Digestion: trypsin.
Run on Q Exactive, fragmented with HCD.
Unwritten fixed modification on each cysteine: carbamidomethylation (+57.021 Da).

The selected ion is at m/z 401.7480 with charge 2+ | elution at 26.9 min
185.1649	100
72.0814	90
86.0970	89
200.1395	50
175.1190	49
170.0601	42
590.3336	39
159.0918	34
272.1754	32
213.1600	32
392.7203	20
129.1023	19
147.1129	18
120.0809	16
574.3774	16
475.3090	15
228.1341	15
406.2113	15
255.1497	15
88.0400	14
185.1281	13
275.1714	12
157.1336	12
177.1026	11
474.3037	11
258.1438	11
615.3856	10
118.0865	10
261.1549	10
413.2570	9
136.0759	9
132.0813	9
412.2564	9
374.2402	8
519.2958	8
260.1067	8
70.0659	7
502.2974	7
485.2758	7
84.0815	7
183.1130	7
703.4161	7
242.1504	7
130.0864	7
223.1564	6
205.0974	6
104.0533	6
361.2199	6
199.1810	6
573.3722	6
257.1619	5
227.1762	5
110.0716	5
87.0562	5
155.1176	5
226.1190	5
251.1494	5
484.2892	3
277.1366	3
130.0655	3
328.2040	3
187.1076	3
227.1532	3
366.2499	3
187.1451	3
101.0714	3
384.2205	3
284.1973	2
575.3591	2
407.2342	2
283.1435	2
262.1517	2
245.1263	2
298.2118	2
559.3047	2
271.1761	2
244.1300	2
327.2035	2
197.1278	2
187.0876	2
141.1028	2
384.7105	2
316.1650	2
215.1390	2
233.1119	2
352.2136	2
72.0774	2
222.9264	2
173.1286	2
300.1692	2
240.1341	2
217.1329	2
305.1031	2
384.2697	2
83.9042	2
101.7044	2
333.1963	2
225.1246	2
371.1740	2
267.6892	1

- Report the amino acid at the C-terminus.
  Lysine, K.

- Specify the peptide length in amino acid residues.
  7 residues.

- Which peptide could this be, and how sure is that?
  VLALMQK
Chance of being right: 0.99

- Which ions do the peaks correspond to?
  72.08 -> V immonium, 84.08 -> K-NH3 immonium, 86.10 -> L/I immonium, 101.07 -> Q immonium, 104.05 -> M immonium, 129.10 -> y1-H2O, 130.09 -> y1-NH3, 147.11 -> y1, 185.16 -> a2, 213.16 -> b2, 257.16 -> y2-H2O, 258.14 -> y2-NH3, 275.17 -> y2, 284.20 -> b3, 298.21 -> int. LAL, 352.21 -> y6^2, 406.21 -> y3, 519.30 -> y4, 590.33 -> y5, 703.42 -> y6

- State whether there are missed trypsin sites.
  No site was missed.

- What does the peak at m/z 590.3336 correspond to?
  The peak at m/z 590.3336 is the ion y5, which here means the last 5 residues (ALMQK), charge 1+.